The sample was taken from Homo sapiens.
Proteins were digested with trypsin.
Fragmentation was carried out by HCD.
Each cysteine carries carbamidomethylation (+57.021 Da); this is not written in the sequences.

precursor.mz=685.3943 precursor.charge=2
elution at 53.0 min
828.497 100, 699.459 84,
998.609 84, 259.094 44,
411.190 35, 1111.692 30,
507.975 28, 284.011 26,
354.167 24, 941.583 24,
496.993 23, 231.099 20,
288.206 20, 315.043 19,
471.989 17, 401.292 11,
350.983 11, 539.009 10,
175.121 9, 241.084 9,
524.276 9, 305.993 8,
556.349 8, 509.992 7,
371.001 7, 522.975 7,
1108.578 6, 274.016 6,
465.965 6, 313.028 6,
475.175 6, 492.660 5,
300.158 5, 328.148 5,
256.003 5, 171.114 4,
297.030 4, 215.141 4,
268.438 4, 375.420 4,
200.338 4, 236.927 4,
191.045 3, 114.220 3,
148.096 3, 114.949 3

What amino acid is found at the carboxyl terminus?
It is arginine (R).

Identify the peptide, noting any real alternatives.
EELGLEGQLILR, 99%

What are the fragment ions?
[(828.497, "y7"), (699.459, "y6"), (998.609, "y9"), (259.094, "b2"), (411.190, "b4-H2O"), (1111.692, "y10"), (354.167, "b3-H2O"), (941.583, "y8"), (231.099, "a2"), (288.206, "y2"), (401.292, "y3"), (175.121, "y1"), (241.084, "b2-H2O"), (524.276, "b5-H2O"), (556.349, "y10++"), (300.158, "int. ELG"), (171.114, "int. LG")]